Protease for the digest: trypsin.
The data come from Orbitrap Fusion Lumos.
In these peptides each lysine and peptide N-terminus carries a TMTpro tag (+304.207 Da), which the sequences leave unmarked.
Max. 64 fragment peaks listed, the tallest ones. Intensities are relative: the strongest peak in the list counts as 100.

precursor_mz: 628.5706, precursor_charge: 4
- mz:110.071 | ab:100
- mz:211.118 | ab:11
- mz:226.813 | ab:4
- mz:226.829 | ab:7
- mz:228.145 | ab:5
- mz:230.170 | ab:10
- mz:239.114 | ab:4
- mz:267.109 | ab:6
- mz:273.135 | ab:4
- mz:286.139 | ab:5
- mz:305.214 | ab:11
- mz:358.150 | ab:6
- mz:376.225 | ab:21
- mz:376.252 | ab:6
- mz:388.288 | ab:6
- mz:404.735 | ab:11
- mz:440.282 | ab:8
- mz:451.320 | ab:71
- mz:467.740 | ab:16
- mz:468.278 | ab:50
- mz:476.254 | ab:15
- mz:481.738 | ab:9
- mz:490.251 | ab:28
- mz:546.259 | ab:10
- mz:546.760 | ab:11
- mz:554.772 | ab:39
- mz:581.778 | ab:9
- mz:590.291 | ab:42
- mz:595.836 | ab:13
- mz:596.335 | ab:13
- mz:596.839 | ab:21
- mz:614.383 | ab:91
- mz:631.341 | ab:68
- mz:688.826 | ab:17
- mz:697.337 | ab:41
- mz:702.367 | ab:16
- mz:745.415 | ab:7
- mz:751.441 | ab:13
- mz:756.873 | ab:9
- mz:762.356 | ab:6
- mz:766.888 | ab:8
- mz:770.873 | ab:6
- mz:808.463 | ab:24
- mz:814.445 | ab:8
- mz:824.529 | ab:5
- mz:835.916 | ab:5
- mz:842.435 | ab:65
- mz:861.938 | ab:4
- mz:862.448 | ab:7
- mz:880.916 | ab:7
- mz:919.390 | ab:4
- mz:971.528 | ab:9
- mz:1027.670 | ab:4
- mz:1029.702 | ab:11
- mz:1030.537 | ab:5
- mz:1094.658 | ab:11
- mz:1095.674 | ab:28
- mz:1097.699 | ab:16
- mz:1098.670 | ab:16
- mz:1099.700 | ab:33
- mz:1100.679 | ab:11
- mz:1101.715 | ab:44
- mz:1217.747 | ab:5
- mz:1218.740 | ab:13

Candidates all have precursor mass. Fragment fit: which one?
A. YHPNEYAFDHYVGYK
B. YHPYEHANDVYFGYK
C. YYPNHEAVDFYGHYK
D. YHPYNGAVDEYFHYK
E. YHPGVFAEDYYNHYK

C (YYPNHEAVDFYGHYK). The b and y ions that match come to 6 for A, 3 for B, 18 for C, 8 for D and 6 for E.

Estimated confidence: 0.99
Fragment annotation: {"y1+": 451.320, "y2+": 614.383, "y3+": 751.441, "y3++": 376.225, "y4+": 808.463, "y4++": 404.735, "y5+": 971.528, "y9++": 702.367, "y10++": 766.888, "b1+": 468.278, "b2+": 631.341, "b4+": 842.435, "b5++": 490.251, "b6++": 554.772, "b7++": 590.291, "b9++": 697.337, "b10++": 770.873, "b12++": 880.916, "b5-NH3++": 481.738, "b6-NH3++": 546.259, "b7-NH3++": 581.778, "b9-NH3++": 688.826, "b10-NH3++": 762.356, "a1+": 440.282, "a4+": 814.445, "internal-HE-CO": 239.114, "internal-HE": 267.109, "internal-AVD": 286.139, "internal-YGH": 358.150, "Imm-H": 110.071, "intact tag": 305.214, "b6-NH3++ isotope": 546.760}